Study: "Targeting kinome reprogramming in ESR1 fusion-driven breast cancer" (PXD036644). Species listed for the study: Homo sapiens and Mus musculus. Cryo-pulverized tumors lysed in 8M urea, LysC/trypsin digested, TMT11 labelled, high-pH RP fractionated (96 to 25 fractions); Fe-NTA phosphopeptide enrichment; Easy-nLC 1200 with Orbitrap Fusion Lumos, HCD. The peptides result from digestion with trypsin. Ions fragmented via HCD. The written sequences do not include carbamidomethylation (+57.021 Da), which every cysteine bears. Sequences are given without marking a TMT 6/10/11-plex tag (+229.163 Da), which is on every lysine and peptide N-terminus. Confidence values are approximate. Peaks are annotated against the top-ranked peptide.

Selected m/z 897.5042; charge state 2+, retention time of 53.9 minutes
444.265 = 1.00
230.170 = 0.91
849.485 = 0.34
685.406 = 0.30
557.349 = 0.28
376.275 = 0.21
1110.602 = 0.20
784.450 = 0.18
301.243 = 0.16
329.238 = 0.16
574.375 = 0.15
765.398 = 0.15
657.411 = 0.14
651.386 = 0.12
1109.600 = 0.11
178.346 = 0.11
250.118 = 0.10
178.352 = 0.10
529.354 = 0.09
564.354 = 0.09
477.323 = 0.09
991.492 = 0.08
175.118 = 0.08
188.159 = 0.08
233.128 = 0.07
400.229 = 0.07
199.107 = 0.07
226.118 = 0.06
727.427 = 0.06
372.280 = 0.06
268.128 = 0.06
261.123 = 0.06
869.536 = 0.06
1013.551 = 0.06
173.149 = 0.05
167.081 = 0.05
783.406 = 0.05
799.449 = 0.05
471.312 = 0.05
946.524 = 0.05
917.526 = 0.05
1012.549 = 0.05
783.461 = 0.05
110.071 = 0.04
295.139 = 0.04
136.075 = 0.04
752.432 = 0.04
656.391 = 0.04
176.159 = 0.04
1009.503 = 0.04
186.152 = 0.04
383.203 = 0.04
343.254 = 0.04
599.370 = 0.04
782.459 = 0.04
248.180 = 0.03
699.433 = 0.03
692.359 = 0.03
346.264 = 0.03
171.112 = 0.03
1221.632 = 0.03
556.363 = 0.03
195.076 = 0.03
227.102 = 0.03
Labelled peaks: 376.28 (y1 +K), 477.32 (y2 +T), 564.35 (y3 +S), 651.39 (y4 +S), 752.43 (y5 +T), 849.49 (y6 +P), 1012.55 (y7 +Y), 1109.60 (y8 +P), 329.24 (b1 +V), 444.27 (b2 +D), 557.35 (b3 +L), 685.41 (b4 +Q), 782.46 (b5 +P), 301.24 (a1), 529.35 (a3), 657.41 (a4), 171.11 (int. PT-CO), 199.11 (int. PT), 226.12 (int. QP), 233.13 (int. PY-CO), 261.12 (int. PY), 136.08 (immonium Y), 230.17 (whole tag), 1013.55 (y7 isotope)
Hits: {"VDLQPYPTSSTK": "secure"}
Calculated mass: 1792.9977 Da | Precursor mass error: -2.1 ppm | From protein: Angiogenic factor with G patch and FHA domains 1 (AGGF1, Q8N302) | Protein positions: 256-267 | Organism: Homo sapiens | Observed mass: 1792.994 Da